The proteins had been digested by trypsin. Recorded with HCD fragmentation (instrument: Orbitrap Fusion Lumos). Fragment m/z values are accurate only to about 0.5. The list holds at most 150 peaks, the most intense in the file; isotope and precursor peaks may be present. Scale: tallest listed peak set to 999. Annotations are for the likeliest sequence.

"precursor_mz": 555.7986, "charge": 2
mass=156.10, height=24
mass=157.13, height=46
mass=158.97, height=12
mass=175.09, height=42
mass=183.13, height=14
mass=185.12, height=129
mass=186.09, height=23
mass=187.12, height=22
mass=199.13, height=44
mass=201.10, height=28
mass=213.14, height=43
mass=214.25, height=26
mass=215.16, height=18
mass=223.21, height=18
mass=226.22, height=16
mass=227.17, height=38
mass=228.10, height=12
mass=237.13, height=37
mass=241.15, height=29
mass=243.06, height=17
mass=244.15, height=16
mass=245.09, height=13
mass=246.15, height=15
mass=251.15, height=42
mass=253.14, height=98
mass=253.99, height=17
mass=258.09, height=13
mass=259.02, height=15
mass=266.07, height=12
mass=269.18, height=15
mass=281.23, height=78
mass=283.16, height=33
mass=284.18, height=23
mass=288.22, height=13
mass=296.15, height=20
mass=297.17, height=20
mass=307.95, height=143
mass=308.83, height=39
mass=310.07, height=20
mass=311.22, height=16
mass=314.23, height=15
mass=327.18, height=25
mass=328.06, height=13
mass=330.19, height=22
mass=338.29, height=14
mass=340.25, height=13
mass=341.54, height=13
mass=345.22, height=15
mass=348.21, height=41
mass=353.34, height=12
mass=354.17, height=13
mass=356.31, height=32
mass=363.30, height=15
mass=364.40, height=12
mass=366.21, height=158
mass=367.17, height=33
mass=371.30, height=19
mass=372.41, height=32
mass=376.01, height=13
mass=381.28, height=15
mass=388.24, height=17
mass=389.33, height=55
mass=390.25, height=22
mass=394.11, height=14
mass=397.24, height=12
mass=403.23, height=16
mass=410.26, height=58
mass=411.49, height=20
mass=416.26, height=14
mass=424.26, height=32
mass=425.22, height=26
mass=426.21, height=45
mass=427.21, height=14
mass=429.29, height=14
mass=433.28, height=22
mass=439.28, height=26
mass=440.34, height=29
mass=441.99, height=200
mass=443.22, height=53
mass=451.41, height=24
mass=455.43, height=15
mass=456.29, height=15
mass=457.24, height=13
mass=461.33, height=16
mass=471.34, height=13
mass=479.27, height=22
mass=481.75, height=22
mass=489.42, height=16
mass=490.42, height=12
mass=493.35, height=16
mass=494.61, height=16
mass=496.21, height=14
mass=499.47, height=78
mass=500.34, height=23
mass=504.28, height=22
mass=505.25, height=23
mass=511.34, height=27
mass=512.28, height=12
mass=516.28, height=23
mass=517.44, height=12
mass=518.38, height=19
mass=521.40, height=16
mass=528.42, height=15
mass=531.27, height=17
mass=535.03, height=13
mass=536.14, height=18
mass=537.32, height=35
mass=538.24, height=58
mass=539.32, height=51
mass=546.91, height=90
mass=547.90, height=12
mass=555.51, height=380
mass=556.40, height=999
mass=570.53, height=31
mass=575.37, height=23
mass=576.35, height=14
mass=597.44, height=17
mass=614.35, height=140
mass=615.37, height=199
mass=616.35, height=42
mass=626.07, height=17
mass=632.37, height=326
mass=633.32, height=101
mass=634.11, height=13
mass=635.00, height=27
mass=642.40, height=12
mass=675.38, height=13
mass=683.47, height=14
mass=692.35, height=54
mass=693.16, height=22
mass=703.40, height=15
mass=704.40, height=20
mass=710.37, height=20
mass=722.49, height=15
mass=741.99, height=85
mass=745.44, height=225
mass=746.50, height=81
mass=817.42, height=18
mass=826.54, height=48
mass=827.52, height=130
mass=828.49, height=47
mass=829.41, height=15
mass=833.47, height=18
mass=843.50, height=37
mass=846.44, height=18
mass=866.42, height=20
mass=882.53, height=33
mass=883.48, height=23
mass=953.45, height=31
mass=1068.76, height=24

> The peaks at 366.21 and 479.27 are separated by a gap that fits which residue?
Gap 113.06: leucine or isoleucine (L/I), residue mass 113.08.

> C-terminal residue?
Arginine (R).

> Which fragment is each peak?
175.09: y1 +R | 389.33: y3 +TI | 504.28: y4 +D | 575.37: y5 +A | 632.37: y6 +G | 745.44: y7 +L | 882.53: y8 +H | 441.99: y8²⁺ | 499.47: y9²⁺ +D | 366.21: b3 +LDH | 479.27: b4 +L | 722.49: b7 +GAD | 157.13: y1-H2O | 348.21: b3-H2O | 461.33: b4-H2O | 518.38: b5-H2O | 704.40: b7-H2O | 201.10: a2 | 338.29: a3 | 546.91: p-H2O²⁺ | 367.17: b3 iso1 | 633.32: y6 iso1 | 746.50: y7 iso1 | 883.48: y8 iso1

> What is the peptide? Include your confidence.
* LDHLGADTIR (confident)

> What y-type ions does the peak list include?
y1, y3, y4, y5, y6, y7, y8 and y9.

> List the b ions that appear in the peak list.
b3, b4 and b7.